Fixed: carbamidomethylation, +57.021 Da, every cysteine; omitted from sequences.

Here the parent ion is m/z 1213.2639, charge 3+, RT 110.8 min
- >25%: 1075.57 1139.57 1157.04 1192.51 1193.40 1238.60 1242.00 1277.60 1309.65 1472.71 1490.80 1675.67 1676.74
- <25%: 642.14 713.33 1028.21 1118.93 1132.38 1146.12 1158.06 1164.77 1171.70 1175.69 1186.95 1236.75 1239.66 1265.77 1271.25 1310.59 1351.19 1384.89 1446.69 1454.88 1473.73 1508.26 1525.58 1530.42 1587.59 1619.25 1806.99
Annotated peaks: 642.14 = y5+, 713.33 = y6+, 1164.77 = y19++, 1139.57 = b11+, 1238.60 = b12+, 1309.65 = b13+, 1472.71 = b14+, 1239.66 = b12+ 13C, 1310.59 = b13+ 13C, 1473.73 = b14+ 13C
Top candidate: DLILLVNDTAAVAYDPM[Oxidation]ENECYLTALAEQIPR - 0.90
Molecular formula: C159H253N39O54S2; Cleavages seen: 6 of 31; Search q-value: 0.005

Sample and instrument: Protease: trypsin. The peptide ions were fragmented by CID. Expect fragment mass errors of up to 0.5 m/z.